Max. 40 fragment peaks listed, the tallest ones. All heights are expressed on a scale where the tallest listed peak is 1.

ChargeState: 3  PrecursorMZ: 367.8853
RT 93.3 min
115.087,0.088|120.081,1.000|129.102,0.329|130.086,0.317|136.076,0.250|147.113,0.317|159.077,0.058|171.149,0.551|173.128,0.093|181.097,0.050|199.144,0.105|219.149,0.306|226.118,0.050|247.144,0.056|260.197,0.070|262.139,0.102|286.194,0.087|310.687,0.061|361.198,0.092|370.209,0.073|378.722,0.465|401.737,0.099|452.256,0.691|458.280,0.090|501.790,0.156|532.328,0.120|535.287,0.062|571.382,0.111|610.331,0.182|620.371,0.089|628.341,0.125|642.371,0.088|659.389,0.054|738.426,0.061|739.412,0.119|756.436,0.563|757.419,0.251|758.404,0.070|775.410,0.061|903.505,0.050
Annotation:
Imm-F	120.081
y1-H2O	129.102
y1-NH3	130.086
y1	147.113
a2	171.149
b2	199.144
VF-CO internal	219.149
VF internal	247.144
y2	262.139
y6-NH3²⁺	370.209
y6²⁺	378.722
y7²⁺	452.256
y8²⁺	501.790
PRLQD internal	610.331
y5	659.389
y6-H2O	738.426
y6-NH3	739.412
y6	756.436
y7	903.505
Best candidate: VVFPRLQDK [0.99]
PTMs: none
Formula: C51H84N14O13
Mass error: -0.1 ppm
Explained intensity: 73%
Backbone bonds with an ion: 6 of 8
From protein: FGGY carbohydrate kinase domain-containing protein (FGGY, Q96C11)
Protein positions: 516-524
Protein's organism: Homo sapiens
Observed mass: 1100.634 Da
Stretches of unproven order: R5-Q7

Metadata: Species of origin: Homo sapiens. Peptides were generated by digestion with trypsin. Fragmentation type: HCD.